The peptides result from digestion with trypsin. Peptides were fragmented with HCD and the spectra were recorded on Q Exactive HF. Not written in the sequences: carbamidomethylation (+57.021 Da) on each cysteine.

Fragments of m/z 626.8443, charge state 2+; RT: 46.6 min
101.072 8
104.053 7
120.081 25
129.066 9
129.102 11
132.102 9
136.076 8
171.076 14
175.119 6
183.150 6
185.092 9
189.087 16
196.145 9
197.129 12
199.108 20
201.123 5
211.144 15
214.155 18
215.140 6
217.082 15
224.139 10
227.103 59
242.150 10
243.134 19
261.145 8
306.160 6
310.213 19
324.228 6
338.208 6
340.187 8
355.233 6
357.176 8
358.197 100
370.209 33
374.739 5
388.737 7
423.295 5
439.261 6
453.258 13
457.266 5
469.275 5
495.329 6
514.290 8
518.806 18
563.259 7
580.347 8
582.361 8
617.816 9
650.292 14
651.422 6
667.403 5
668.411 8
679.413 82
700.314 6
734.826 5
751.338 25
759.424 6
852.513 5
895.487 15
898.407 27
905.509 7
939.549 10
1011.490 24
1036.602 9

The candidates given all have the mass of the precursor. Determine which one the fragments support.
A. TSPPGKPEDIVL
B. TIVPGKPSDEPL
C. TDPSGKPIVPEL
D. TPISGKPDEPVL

Answer: C
In terms of matched b and y ions, the counts are 2 for A, 4 for B, 11 for C and 3 for D.

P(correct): 99%
Fragment ions: 132.102 y1 | 189.087 a2 | 217.082 b2 | 243.134 y2-H2O | 261.145 y2 | 310.213 int PIV | 340.187 y3-H2O | 358.197 y3 | 370.209 int PSGK | 457.266 y4 | 518.806 y10++ | 580.347 int PSGKPI | 667.403 y6 | 852.513 y8 | 895.487 b9 | 939.549 y9 | 1036.602 y10